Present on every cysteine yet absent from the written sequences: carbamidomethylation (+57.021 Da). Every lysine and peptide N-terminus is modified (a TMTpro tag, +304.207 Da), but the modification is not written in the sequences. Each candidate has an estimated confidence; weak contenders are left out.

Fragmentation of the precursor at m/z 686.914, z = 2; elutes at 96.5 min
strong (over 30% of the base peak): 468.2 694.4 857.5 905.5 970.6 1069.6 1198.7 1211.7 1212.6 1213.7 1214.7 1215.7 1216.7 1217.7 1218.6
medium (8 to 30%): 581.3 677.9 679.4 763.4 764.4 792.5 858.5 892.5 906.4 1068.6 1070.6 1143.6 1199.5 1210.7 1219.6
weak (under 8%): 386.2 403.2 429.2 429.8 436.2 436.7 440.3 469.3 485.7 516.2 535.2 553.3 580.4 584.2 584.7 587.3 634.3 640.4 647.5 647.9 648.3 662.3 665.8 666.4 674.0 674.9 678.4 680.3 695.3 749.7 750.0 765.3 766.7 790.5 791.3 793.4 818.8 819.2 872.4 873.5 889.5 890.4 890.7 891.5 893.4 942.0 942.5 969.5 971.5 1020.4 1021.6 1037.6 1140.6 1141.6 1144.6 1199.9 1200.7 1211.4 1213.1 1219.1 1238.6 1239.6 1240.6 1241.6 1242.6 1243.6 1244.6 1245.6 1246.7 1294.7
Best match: YILYLVER (confidence 99%)
PTMs: only the fixed ones; Cleavages seen: 7 of 7; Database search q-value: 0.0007; Measured neutral mass: 1371.813 Da
Labelled peaks: {"y3": 403.2, "y4": 516.2, "y5": 679.4, "y6": 792.5, "y7": 905.5, "b1": 468.2, "b2": 581.3, "b3": 694.4, "b4": 857.5, "b5": 970.6, "b6": 1069.6, "b7": 1198.7, "y3-NH3": 386.2, "y5-NH3": 662.3, "a1": 440.3, "a2": 553.3, "a3": 666.4, "p-H2O²⁺": 677.9, "b1 M+1": 469.3, "y5 M+1": 680.3, "b3 M+1": 695.3, "y6 M+1": 793.4, "b4 M+1": 858.5, "y7 M+1": 906.4, "b5 M+1": 971.5, "b6 M+1": 1070.6, "b7 M+1": 1199.5}

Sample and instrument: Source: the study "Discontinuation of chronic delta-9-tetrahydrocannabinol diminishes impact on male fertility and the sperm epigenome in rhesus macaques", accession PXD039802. Source species: Macaca mulatta. Experimental condition: run type: fraction series; material: seminal fluid; mixed conditions: pre-THC, moderate THC, heavy THC and post-discontinuation samples plus pooled reference. The digesting enzyme was trypsin. Instrument of acquisition: Orbitrap Fusion. The fragment scans are low resolution (about ±0.5 m/z).